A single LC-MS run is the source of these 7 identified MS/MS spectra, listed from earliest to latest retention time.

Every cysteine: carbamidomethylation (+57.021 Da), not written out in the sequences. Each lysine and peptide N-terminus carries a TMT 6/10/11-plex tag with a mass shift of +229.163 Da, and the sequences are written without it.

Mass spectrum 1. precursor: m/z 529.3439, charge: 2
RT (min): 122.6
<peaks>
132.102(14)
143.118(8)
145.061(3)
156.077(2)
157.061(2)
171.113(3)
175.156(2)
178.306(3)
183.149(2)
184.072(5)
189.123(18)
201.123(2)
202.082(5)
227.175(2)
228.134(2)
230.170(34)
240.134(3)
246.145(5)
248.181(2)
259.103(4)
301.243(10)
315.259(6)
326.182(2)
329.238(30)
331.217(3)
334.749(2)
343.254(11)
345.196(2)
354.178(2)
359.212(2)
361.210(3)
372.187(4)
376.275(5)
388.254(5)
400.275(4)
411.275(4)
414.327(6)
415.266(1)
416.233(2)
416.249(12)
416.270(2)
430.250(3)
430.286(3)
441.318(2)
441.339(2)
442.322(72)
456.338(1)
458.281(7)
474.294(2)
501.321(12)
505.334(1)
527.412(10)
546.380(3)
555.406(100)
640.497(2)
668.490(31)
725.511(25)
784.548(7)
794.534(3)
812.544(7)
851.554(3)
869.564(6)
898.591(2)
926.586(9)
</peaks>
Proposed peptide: VLILGSGGL (confidence 99%)
PTMs: only the fixed ones
Molecular formula: C46[13C]4H89N10[15N]O13
Matched intensity: 77%
Backbone bonds with an ion: 8 of 8
Matched peaks:
<peaks>
132.102(14) (y1)
143.118(8) (unassigned)
145.061(3) (internal GS)
156.077(2) (unassigned)
157.061(2) (unassigned)
171.113(3) (y2-H2O)
175.156(2) (unassigned)
178.306(3) (unassigned)
183.149(2) (unassigned)
184.072(5) (internal GSG-H2O)
189.123(18) (y2)
201.123(2) (unassigned)
202.082(5) (internal GSG)
227.175(2) (internal LI)
228.134(2) (y3-H2O)
230.170(34) (cleaved tag)
240.134(3) (unassigned)
246.145(5) (y3)
248.181(2) (unassigned)
259.103(4) (internal GSGG)
301.243(10) (a1)
315.259(6) (unassigned)
326.182(2) (unassigned)
329.238(30) (b1)
331.217(3) (unassigned)
334.749(2) (unassigned)
343.254(11) (unassigned)
345.196(2) (unassigned)
354.178(2) (unassigned)
359.212(2) (unassigned)
361.210(3) (unassigned)
372.187(4) (y5-H2O)
376.275(5) (unassigned)
388.254(5) (unassigned)
400.275(4) (unassigned)
411.275(4) (unassigned)
414.327(6) (a2)
415.266(1) (unassigned)
416.233(2) (unassigned)
416.249(12) (unassigned)
416.270(2) (unassigned)
430.250(3) (unassigned)
430.286(3) (unassigned)
441.318(2) (unassigned)
441.339(2) (unassigned)
442.322(72) (b2)
456.338(1) (unassigned)
458.281(7) (unassigned)
474.294(2) (unassigned)
501.321(12) (unassigned)
505.334(1) (unassigned)
527.412(10) (a3)
546.380(3) (unassigned)
555.406(100) (b3)
640.497(2) (a4)
668.490(31) (b4)
725.511(25) (b5)
784.548(7) (a6)
794.534(3) (b6-H2O)
812.544(7) (b6)
851.554(3) (b7-H2O)
869.564(6) (b7)
898.591(2) (a8)
926.586(9) (b8)
</peaks>

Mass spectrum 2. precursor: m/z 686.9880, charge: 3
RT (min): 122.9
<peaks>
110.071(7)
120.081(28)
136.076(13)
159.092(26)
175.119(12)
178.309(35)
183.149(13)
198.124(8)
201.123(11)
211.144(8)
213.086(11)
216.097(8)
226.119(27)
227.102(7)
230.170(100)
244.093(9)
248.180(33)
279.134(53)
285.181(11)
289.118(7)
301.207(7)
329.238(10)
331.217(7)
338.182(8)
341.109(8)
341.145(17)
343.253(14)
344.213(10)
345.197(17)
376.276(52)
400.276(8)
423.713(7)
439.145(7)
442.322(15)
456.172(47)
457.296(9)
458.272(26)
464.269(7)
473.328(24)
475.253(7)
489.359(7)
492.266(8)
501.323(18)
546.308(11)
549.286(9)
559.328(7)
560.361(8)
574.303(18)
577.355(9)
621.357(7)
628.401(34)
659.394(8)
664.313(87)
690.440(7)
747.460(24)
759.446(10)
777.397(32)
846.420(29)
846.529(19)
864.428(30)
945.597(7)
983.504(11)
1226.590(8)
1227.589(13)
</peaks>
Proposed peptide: DFGDLSFTNVPQDDPY (confidence 99%)
PTMs: only the fixed ones
Molecular formula: C90[13C]4H132N19[15N]O32
Matched intensity: 42%
Backbone bonds with an ion: 8 of 15
Protein: Arginase-2, mitochondrial (Arg2, O08691)
Matched peaks:
<peaks>
110.071(7) (unassigned)
120.081(28) (imm(F))
136.076(13) (imm(Y))
159.092(26) (unassigned)
175.119(12) (unassigned)
178.309(35) (unassigned)
183.149(13) (unassigned)
198.124(8) (unassigned)
201.123(11) (unassigned)
211.144(8) (unassigned)
213.086(11) (unassigned)
216.097(8) (unassigned)
226.119(27) (unassigned)
227.102(7) (unassigned)
230.170(100) (cleaved tag)
244.093(9) (unassigned)
248.180(33) (unassigned)
279.134(53) (y2)
285.181(11) (unassigned)
289.118(7) (unassigned)
301.207(7) (unassigned)
329.238(10) (unassigned)
331.217(7) (unassigned)
338.182(8) (unassigned)
341.109(8) (unassigned)
341.145(17) (internal PQD)
343.253(14) (unassigned)
344.213(10) (unassigned)
345.197(17) (b1)
376.276(52) (unassigned)
400.276(8) (unassigned)
423.713(7) (unassigned)
439.145(7) (unassigned)
442.322(15) (unassigned)
456.172(47) (internal PQDD)
457.296(9) (unassigned)
458.272(26) (unassigned)
464.269(7) (a2)
473.328(24) (unassigned)
475.253(7) (unassigned)
489.359(7) (unassigned)
492.266(8) (b2)
501.323(18) (unassigned)
546.308(11) (unassigned)
549.286(9) (b3)
559.328(7) (unassigned)
560.361(8) (unassigned)
574.303(18) (unassigned)
577.355(9) (unassigned)
621.357(7) (unassigned)
628.401(34) (unassigned)
659.394(8) (unassigned)
664.313(87) (b4)
690.440(7) (unassigned)
747.460(24) (unassigned)
759.446(10) (unassigned)
777.397(32) (b5)
846.420(29) (b6-H2O)
846.529(19) (unassigned)
864.428(30) (b6)
945.597(7) (unassigned)
983.504(11) (unassigned)
1226.590(8) (b9)
1227.589(13) (unassigned)
</peaks>

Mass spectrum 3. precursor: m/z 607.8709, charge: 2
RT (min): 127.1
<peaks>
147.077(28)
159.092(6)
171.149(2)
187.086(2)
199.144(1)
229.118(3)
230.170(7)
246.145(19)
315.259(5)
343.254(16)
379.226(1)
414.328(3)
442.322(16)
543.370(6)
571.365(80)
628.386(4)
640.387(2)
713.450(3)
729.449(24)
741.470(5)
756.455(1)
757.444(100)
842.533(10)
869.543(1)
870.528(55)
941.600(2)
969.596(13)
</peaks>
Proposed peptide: LVEWIVVQ (confidence 99%)
PTMs: only the fixed ones
Molecular formula: C56[13C]4H96N11[15N]O14
Matched intensity: 95%
Backbone bonds with an ion: 7 of 7
Protein: Transgelin (Tagln, P37804)
Matched peaks:
<peaks>
147.077(28) (y1)
159.092(6) (imm(W))
171.149(2) (internal VV-CO)
187.086(2) (unassigned)
199.144(1) (internal VV)
229.118(3) (y2-NH3)
230.170(7) (cleaved tag)
246.145(19) (y2)
315.259(5) (a1)
343.254(16) (b1)
379.226(1) (unassigned)
414.328(3) (a2)
442.322(16) (b2)
543.370(6) (a3)
571.365(80) (b3)
628.386(4) (unassigned)
640.387(2) (unassigned)
713.450(3) (unassigned)
729.449(24) (a4)
741.470(5) (unassigned)
756.455(1) (unassigned)
757.444(100) (b4)
842.533(10) (a5)
869.543(1) (unassigned)
870.528(55) (b5)
941.600(2) (a6)
969.596(13) (b6)
</peaks>

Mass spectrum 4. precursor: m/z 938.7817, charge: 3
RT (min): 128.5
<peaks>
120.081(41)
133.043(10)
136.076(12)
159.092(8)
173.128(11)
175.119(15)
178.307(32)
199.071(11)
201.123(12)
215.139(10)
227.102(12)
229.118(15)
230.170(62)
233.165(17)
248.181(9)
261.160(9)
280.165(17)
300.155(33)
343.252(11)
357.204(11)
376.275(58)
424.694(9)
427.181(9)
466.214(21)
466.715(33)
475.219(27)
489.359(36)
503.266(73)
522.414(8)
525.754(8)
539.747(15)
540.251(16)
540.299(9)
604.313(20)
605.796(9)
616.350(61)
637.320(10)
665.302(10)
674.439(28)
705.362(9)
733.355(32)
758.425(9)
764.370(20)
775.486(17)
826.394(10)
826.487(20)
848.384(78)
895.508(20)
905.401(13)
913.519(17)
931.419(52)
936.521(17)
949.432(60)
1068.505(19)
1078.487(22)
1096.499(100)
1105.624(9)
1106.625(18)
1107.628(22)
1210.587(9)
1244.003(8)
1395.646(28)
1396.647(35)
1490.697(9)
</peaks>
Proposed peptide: ASDLPLSIECFMNDIDVSGTMNR (confidence 90%)
PTMs: only the fixed ones
Molecular formula: C115[13C]4H193N30[15N]O41S3
Matched intensity: 24%
Backbone bonds with an ion: 7 of 22
Protein: Heat shock 70 kDa protein 4 (Hspa4, Q61316)
Matched peaks:
<peaks>
120.081(41) (imm(F))
133.043(10) (imm(C(cam)))
136.076(12) (unassigned)
159.092(8) (unassigned)
173.128(11) (unassigned)
175.119(15) (y1)
178.307(32) (unassigned)
199.071(11) (unassigned)
201.123(12) (unassigned)
215.139(10) (unassigned)
227.102(12) (unassigned)
229.118(15) (unassigned)
230.170(62) (cleaved tag)
233.165(17) (unassigned)
248.181(9) (unassigned)
261.160(9) (unassigned)
280.165(17) (unassigned)
300.155(33) (unassigned)
343.252(11) (unassigned)
357.204(11) (unassigned)
376.275(58) (unassigned)
424.694(9) (unassigned)
427.181(9) (unassigned)
466.214(21) (unassigned)
466.715(33) (unassigned)
475.219(27) (unassigned)
489.359(36) (unassigned)
503.266(73) (b3)
522.414(8) (unassigned)
525.754(8) (unassigned)
539.747(15) (unassigned)
540.251(16) (unassigned)
540.299(9) (unassigned)
604.313(20) (unassigned)
605.796(9) (unassigned)
616.350(61) (b4)
637.320(10) (unassigned)
665.302(10) (y6)
674.439(28) (unassigned)
705.362(9) (unassigned)
733.355(32) (unassigned)
758.425(9) (unassigned)
764.370(20) (y7)
775.486(17) (unassigned)
826.394(10) (unassigned)
826.487(20) (b6)
848.384(78) (unassigned)
895.508(20) (b7-H2O)
905.401(13) (unassigned)
913.519(17) (b7)
931.419(52) (unassigned)
936.521(17) (unassigned)
949.432(60) (unassigned)
1068.505(19) (unassigned)
1078.487(22) (unassigned)
1096.499(100) (unassigned)
1105.624(9) (unassigned)
1106.625(18) (unassigned)
1107.628(22) (unassigned)
1210.587(9) (unassigned)
1244.003(8) (unassigned)
1395.646(28) (unassigned)
1396.647(35) (unassigned)
1490.697(9) (unassigned)
</peaks>

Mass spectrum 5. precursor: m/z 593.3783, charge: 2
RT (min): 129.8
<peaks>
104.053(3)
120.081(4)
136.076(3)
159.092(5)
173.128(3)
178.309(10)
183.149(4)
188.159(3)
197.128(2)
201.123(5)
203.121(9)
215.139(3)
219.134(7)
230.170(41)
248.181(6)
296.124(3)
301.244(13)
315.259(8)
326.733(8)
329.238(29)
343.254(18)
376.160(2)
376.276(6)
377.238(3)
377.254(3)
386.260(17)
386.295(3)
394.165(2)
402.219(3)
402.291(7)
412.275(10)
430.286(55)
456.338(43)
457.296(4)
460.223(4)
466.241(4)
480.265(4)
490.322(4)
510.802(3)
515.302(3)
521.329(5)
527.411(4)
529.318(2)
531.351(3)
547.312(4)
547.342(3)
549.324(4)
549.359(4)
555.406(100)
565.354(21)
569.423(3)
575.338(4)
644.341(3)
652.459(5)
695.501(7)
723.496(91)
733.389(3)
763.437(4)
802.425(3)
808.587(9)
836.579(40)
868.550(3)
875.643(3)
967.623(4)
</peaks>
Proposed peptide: ILVPALMVT (confidence 99%)
PTMs: only the fixed ones
Molecular formula: C53[13C]4H101N10[15N]O13S
Matched intensity: 55%
Backbone bonds with an ion: 7 of 8
Protein: Bifunctional epoxide hydrolase 2 (Ephx2, P34914)
Matched peaks:
<peaks>
104.053(3) (imm(M))
120.081(4) (unassigned)
136.076(3) (unassigned)
159.092(5) (unassigned)
173.128(3) (unassigned)
178.309(10) (unassigned)
183.149(4) (unassigned)
188.159(3) (unassigned)
197.128(2) (internal VP)
201.123(5) (y2-H2O)
203.121(9) (unassigned)
215.139(3) (unassigned)
219.134(7) (y2)
230.170(41) (cleaved tag)
248.181(6) (unassigned)
296.124(3) (unassigned)
301.244(13) (unassigned)
315.259(8) (a1)
326.733(8) (unassigned)
329.238(29) (unassigned)
343.254(18) (b1)
376.160(2) (unassigned)
376.276(6) (unassigned)
377.238(3) (unassigned)
377.254(3) (unassigned)
386.260(17) (unassigned)
386.295(3) (unassigned)
394.165(2) (unassigned)
402.219(3) (unassigned)
402.291(7) (unassigned)
412.275(10) (unassigned)
430.286(55) (unassigned)
456.338(43) (b2)
457.296(4) (unassigned)
460.223(4) (unassigned)
466.241(4) (unassigned)
480.265(4) (unassigned)
490.322(4) (unassigned)
510.802(3) (unassigned)
515.302(3) (unassigned)
521.329(5) (unassigned)
527.411(4) (a3)
529.318(2) (unassigned)
531.351(3) (unassigned)
547.312(4) (unassigned)
547.342(3) (unassigned)
549.324(4) (unassigned)
549.359(4) (unassigned)
555.406(100) (b3)
565.354(21) (unassigned)
569.423(3) (unassigned)
575.338(4) (unassigned)
644.341(3) (unassigned)
652.459(5) (b4)
695.501(7) (a5)
723.496(91) (b5)
733.389(3) (unassigned)
763.437(4) (unassigned)
802.425(3) (unassigned)
808.587(9) (a6)
836.579(40) (b6)
868.550(3) (unassigned)
875.643(3) (unassigned)
967.623(4) (b7)
</peaks>

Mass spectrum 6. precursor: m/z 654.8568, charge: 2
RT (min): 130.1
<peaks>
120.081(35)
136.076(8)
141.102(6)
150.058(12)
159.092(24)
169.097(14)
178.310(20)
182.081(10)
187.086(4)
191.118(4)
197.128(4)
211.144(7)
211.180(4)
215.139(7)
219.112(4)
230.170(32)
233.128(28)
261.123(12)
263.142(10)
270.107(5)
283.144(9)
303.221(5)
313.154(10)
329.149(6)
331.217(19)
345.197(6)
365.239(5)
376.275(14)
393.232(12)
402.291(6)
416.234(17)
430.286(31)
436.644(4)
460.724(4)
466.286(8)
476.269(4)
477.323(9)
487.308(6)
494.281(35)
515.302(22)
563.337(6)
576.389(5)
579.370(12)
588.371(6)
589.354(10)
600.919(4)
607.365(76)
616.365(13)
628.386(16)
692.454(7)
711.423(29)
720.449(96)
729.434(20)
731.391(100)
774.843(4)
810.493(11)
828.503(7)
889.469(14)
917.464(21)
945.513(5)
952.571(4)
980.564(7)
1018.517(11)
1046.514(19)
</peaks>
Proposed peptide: YTLLPYFY (confidence 99%)
PTMs: only the fixed ones
Molecular formula: C65[13C]4H94N9[15N]O15
Matched intensity: 37%
Backbone bonds with an ion: 6 of 7
Protein: Sucrase-isomaltase, intestinal (Sis, F8VQM5)
Matched peaks:
<peaks>
120.081(35) (imm(F))
136.076(8) (imm(Y))
141.102(6) (unassigned)
150.058(12) (unassigned)
159.092(24) (unassigned)
169.097(14) (unassigned)
178.310(20) (unassigned)
182.081(10) (y1)
187.086(4) (unassigned)
191.118(4) (unassigned)
197.128(4) (unassigned)
211.144(7) (unassigned)
211.180(4) (unassigned)
215.139(7) (unassigned)
219.112(4) (unassigned)
230.170(32) (cleaved tag)
233.128(28) (unassigned)
261.123(12) (unassigned)
263.142(10) (unassigned)
270.107(5) (unassigned)
283.144(9) (unassigned)
303.221(5) (unassigned)
313.154(10) (unassigned)
329.149(6) (y2)
331.217(19) (unassigned)
345.197(6) (unassigned)
365.239(5) (a1)
376.275(14) (unassigned)
393.232(12) (b1)
402.291(6) (unassigned)
416.234(17) (unassigned)
430.286(31) (unassigned)
436.644(4) (unassigned)
460.724(4) (unassigned)
466.286(8) (a2)
476.269(4) (b2-H2O)
477.323(9) (unassigned)
487.308(6) (unassigned)
494.281(35) (b2)
515.302(22) (unassigned)
563.337(6) (unassigned)
576.389(5) (unassigned)
579.370(12) (a3)
588.371(6) (unassigned)
589.354(10) (b3-H2O)
600.919(4) (unassigned)
607.365(76) (b3)
616.365(13) (unassigned)
628.386(16) (unassigned)
692.454(7) (a4)
711.423(29) (unassigned)
720.449(96) (b4)
729.434(20) (unassigned)
731.391(100) (unassigned)
774.843(4) (unassigned)
810.493(11) (unassigned)
828.503(7) (unassigned)
889.469(14) (unassigned)
917.464(21) (unassigned)
945.513(5) (unassigned)
952.571(4) (a6)
980.564(7) (b6)
1018.517(11) (unassigned)
1046.514(19) (unassigned)
</peaks>

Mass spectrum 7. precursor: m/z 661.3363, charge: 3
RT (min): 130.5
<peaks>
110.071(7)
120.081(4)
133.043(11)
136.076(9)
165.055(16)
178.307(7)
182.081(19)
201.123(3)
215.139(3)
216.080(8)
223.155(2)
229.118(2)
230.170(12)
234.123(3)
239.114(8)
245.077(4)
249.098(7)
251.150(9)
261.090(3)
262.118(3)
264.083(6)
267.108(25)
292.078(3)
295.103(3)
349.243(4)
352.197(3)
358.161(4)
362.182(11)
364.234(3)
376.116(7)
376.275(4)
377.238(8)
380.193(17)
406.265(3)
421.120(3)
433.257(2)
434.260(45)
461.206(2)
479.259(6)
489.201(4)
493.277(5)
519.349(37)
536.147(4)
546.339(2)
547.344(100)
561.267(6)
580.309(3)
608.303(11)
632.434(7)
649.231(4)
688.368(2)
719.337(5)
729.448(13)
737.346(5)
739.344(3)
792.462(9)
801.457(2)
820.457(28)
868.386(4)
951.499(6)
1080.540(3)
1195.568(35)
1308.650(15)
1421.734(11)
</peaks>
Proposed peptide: FGIICMEDLIHEIY (confidence 99%)
PTMs: only the fixed ones
Molecular formula: C88[13C]4H141N18[15N]O25S2
Matched intensity: 81%
Backbone bonds with an ion: 10 of 13
Protein: Large ribosomal subunit protein uL30 (Rpl7, P14148)
Matched peaks:
<peaks>
110.071(7) (imm(H))
120.081(4) (imm(F))
133.043(11) (imm(C(cam)))
136.076(9) (imm(Y))
165.055(16) (unassigned)
178.307(7) (unassigned)
182.081(19) (y1)
201.123(3) (internal DL-CO)
215.139(3) (unassigned)
216.080(8) (unassigned)
223.155(2) (internal IH-CO)
229.118(2) (internal DL)
230.170(12) (cleaved tag)
234.123(3) (unassigned)
239.114(8) (internal HE-CO)
245.077(4) (internal ED)
249.098(7) (internal HE-H2O)
251.150(9) (internal IH)
261.090(3) (internal ME)
262.118(3) (unassigned)
264.083(6) (internal CM-CO)
267.108(25) (internal HE)
292.078(3) (internal CM)
295.103(3) (unassigned)
349.243(4) (a1)
352.197(3) (unassigned)
358.161(4) (internal EDL)
362.182(11) (internal IHE-H2O)
364.234(3) (internal LIH)
376.116(7) (internal MED)
376.275(4) (unassigned)
377.238(8) (b1)
380.193(17) (internal IHE)
406.265(3) (a2)
421.120(3) (internal CME)
433.257(2) (unassigned)
434.260(45) (b2)
461.206(2) (unassigned)
479.259(6) (internal DLIH)
489.201(4) (internal MEDL)
493.277(5) (internal LIHE)
519.349(37) (a3)
536.147(4) (internal CMED)
546.339(2) (unassigned)
547.344(100) (b3)
561.267(6) (y4)
580.309(3) (unassigned)
608.303(11) (unassigned)
632.434(7) (unassigned)
649.231(4) (unassigned)
688.368(2) (unassigned)
719.337(5) (unassigned)
729.448(13) (unassigned)
737.346(5) (unassigned)
739.344(3) (unassigned)
792.462(9) (a5)
801.457(2) (unassigned)
820.457(28) (b5)
868.386(4) (unassigned)
951.499(6) (b6)
1080.540(3) (b7)
1195.568(35) (b8)
1308.650(15) (b9)
1421.734(11) (b10)
</peaks>

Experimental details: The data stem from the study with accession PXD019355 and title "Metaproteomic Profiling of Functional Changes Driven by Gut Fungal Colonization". Taxonomy: Mus musculus. Sample conditions: material: jejunal tissue. Cleavage enzyme: trypsin. How were the spectra acquired? On Orbitrap Fusion Lumos, using HCD.